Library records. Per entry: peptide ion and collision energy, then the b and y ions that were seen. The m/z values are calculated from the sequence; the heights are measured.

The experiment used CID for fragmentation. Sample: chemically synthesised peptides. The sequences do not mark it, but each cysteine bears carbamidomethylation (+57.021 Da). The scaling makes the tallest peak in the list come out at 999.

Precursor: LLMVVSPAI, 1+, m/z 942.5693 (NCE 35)
(300.1918,40) "y3+"
(358.2159,30) "b3+"
(387.2238,70) "y4+"
(457.2843,80) "b4+"
(486.2922,60) "y5+"
(556.3527,90) "b5+"
(585.3607,70) "y6+"
(643.3848,350) "b6+"
(716.4011,60) "y7+"
(740.4375,60) "b7+"
(811.4746,999) "b8+"
(829.4852,60) "y8+"

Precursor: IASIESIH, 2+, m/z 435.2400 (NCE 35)
(156.0768,18) "y1+"
(185.1284,363) "b2+"
(272.1605,54) "b3+"
(343.1794,54) "y6++"
(356.1928,73) "y3+"
(385.2445,36) "b4+"
(485.2354,218) "y4+"
(514.2871,18) "b5+"
(598.3195,91) "y5+"
(685.3515,999) "y6+"
(756.3887,109) "y7+"

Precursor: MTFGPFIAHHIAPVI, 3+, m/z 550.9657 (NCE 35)
(233.0954,50) "b2+"
(328.2231,110) "y3+"
(399.2602,20) "y4+"
(429.2532,10) "y8++"
(437.1853,10) "b4+"
(485.7953,60) "y9++"
(501.7469,90) "b9++"
(512.3442,20) "y5+"
(534.2381,80) "b5+"
(607.8558,10) "y11++"
(626.8184,20) "b11++"
(636.3666,60) "y12++"
(662.3370,190) "b12++"
(709.9008,569) "y13++"
(710.8633,170) "b13++"
(760.4246,999) "y14++"

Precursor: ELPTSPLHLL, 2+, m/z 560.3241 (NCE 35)
(243.1339,50) "b2+"
(245.1860,10) "y2+"
(382.2449,20) "y3+"
(439.2607,999) "y8++"
(441.2344,10) "b4+"
(494.7767,30) "b9++"
(495.3289,20) "y4+"
(528.2664,20) "b5+"
(592.3817,200) "y5+"
(679.4138,60) "y6+"
(780.4614,20) "y7+"
(877.5142,170) "y8+"